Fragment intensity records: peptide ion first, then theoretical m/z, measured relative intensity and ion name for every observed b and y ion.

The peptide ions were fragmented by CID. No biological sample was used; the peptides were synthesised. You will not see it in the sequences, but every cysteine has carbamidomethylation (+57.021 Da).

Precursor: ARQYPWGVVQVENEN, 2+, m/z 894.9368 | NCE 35
> m/z 262.103 intensité 5 [y(2)]
> m/z 356.204 intensité 41 [b(3)]
> m/z 376.146 intensité 53 [y(3)]
> m/z 430.214 intensité 4 [b(7)^2]
> m/z 505.189 intensité 120 [y(4)]
> m/z 519.267 intensité 411 [b(4)]
> m/z 593.312 intensité 20 [b(10)^2]
> m/z 604.257 intensité 177 [y(5)]
> m/z 616.320 intensité 31 [b(5)]
> m/z 642.846 intensité 44 [b(11)^2]
> m/z 707.367 intensité 52 [b(12)^2]
> m/z 732.316 intensité 283 [y(6)]
> m/z 764.389 intensité 161 [b(13)^2]
> m/z 802.399 intensité 279 [b(6)]
> m/z 828.910 intensité 999 [b(14)^2]
> m/z 831.384 intensité 362 [y(7)]
> m/z 859.418 intensité 70 [y(14)^2]
> m/z 859.421 intensité 70 [b(7)]
> m/z 930.453 intensité 36 [y(8)]
> m/z 958.489 intensité 579 [b(8)]
> m/z 987.474 intensité 138 [y(9)]
> m/z 1057.558 intensité 625 [b(9)]
> m/z 1173.553 intensité 23 [y(10)]
> m/z 1185.616 intensité 350 [b(10)]
> m/z 1270.606 intensité 348 [y(11)]
> m/z 1284.685 intensité 572 [b(11)]
> m/z 1413.727 intensité 210 [b(12)]
> m/z 1433.670 intensité 18 [y(12)]
> m/z 1527.770 intensité 58 [b(13)]
> m/z 1561.728 intensité 37 [y(13)]
> m/z 1656.813 intensité 1 [b(14)]

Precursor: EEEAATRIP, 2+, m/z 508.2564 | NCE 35
> m/z 229.155 intensité 227 [y(2)]
> m/z 259.092 intensité 132 [b(2)]
> m/z 279.174 intensité 28 [y(5)^2]
> m/z 379.214 intensité 821 [y(7)^2]
> m/z 385.256 intensité 293 [y(3)]
> m/z 388.135 intensité 105 [b(3)]
> m/z 394.183 intensité 329 [b(7)^2]
> m/z 450.725 intensité 634 [b(8)^2]
> m/z 486.303 intensité 999 [y(4)]
> m/z 530.209 intensité 120 [b(5)]
> m/z 557.341 intensité 276 [y(5)]
> m/z 628.378 intensité 510 [y(6)]
> m/z 631.257 intensité 42 [b(6)]
> m/z 757.420 intensité 119 [y(7)]
> m/z 787.358 intensité 216 [b(7)]
> m/z 900.442 intensité 776 [b(8)]

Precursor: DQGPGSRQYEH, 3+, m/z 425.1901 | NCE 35
> m/z 143.063 intensité 2 [y(2)^2]
> m/z 156.077 intensité 67 [y(1)]
> m/z 244.093 intensité 128 [b(2)]
> m/z 285.119 intensité 9 [y(2)]
> m/z 288.624 intensité 7 [y(4)^2]
> m/z 301.114 intensité 30 [b(3)]
> m/z 349.664 intensité 17 [b(7)^2]
> m/z 366.675 intensité 36 [y(5)^2]
> m/z 410.191 intensité 211 [y(6)^2]
> m/z 413.694 intensité 609 [b(8)^2]
> m/z 438.702 intensité 158 [y(7)^2]
> m/z 448.183 intensité 102 [y(3)]
> m/z 455.188 intensité 13 [b(5)]
> m/z 487.228 intensité 389 [y(8)^2]
> m/z 495.225 intensité 44 [b(9)^2]
> m/z 515.739 intensité 999 [y(9)^2]
> m/z 559.747 intensité 32 [b(10)^2]
> m/z 576.241 intensité 19 [y(4)]
> m/z 579.768 intensité 46 [y(10)^2]
> m/z 698.322 intensité 2 [b(7)]
> m/z 732.342 intensité 2 [y(5)]
> m/z 819.374 intensité 1 [y(6)]
> m/z 826.380 intensité 1 [b(8)]
> m/z 876.396 intensité 7 [y(7)]
> m/z 989.444 intensité 1 [b(9)]

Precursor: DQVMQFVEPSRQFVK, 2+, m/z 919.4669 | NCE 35
> m/z 343.161 intensité 69 [b(3)]
> m/z 393.250 intensité 17 [y(3)]
> m/z 431.251 intensité 3 [y(7)^2]
> m/z 474.202 intensité 26 [b(4)]
> m/z 521.308 intensité 18 [y(4)]
> m/z 545.306 intensité 5 [y(9)^2]
> m/z 602.260 intensité 22 [b(5)]
> m/z 659.316 intensité 12 [b(11)^2]
> m/z 677.409 intensité 29 [y(5)]
> m/z 682.870 intensité 44 [y(11)^2]
> m/z 723.346 intensité 22 [b(12)^2]
> m/z 748.390 intensité 120 [y(12)^2]
> m/z 749.329 intensité 96 [b(6)]
> m/z 764.441 intensité 24 [y(6)]
> m/z 796.880 intensité 55 [b(13)^2]
> m/z 797.924 intensité 109 [y(13)^2]
> m/z 846.414 intensité 47 [b(14)^2]
> m/z 848.397 intensité 79 [b(7)]
> m/z 861.494 intensité 999 [y(7)]
> m/z 861.953 intensité 999 [y(14)^2]
> m/z 977.440 intensité 75 [b(8)]
> m/z 990.537 intensité 278 [y(8)]
> m/z 1074.492 intensité 5 [b(9)]
> m/z 1089.605 intensité 214 [y(9)]
> m/z 1161.525 intensité 6 [b(10)]
> m/z 1236.674 intensité 193 [y(10)]
> m/z 1317.626 intensité 45 [b(11)]
> m/z 1364.732 intensité 72 [y(11)]
> m/z 1445.684 intensité 34 [b(12)]
> m/z 1495.773 intensité 58 [y(12)]
> m/z 1592.753 intensité 61 [b(13)]
> m/z 1594.841 intensité 15 [y(13)]
> m/z 1691.821 intensité 84 [b(14)]